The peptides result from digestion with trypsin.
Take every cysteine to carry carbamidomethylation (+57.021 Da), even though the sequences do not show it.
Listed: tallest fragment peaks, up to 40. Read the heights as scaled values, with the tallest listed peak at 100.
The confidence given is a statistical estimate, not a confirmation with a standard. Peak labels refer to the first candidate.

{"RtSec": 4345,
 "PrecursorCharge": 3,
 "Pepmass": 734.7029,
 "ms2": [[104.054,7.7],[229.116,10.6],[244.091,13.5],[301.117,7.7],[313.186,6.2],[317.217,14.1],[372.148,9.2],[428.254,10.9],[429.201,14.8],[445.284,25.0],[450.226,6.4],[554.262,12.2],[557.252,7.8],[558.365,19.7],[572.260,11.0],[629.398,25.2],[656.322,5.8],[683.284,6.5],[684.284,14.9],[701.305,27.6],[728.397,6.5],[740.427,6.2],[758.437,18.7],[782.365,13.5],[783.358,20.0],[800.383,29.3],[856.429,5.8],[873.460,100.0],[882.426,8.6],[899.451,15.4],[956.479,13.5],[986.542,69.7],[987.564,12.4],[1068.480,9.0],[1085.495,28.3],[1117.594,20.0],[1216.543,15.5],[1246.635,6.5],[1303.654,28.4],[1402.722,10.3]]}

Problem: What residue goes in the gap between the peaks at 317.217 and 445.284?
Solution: Gap of 128.067 observed, consistent with residue mass 128.059 for glutamine (Q).

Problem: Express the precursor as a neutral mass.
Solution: Neutral mass = 3 × (m/z − 1.00728) = 2201.087 Da.

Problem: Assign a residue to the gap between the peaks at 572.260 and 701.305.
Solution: Measured gap 129.045 versus residue mass 129.043: a match to glutamate (E).

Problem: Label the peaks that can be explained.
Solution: {"317.217": "y3 +VAK", "445.284": "y4 +Q", "558.365": "y5 +I", "629.398": "y6 +A", "758.437": "y7 +E", "873.460": "y8 +D", "986.542": "y9 +L", "1117.594": "y10 +M", "1246.635": "y11 +E", "1303.654": "y12 +G", "1402.722": "y13 +V", "244.091": "b2 +NE", "301.117": "b3 +G", "372.148": "b4 +A", "572.260": "b6 +TV", "701.305": "b7 +E", "800.383": "b8 +V", "899.451": "b9 +V", "956.479": "b10 +G", "1085.495": "b11 +E", "1216.543": "b12 +M", "428.254": "y4-NH3", "740.427": "y7-H2O", "856.429": "y8-NH3", "554.262": "b6-H2O", "684.284": "b7-NH3", "782.365": "b8-H2O", "783.358": "b8-NH3", "882.426": "b9-NH3", "1068.480": "b11-NH3", "229.116": "int VE", "313.186": "int AIQ", "104.054": "imm M"}

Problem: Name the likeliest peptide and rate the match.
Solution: NEGATVEVVGEMLDEAIQVAK [near certain]

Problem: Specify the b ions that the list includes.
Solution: b2, b3, b4, b6, b7, b8, b9, b10, b11 and b12.

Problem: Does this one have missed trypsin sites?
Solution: None present.

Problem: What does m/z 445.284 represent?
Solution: The identity of the m/z 445.284 peak is y4: the last 4 residues (QVAK), charge 1+.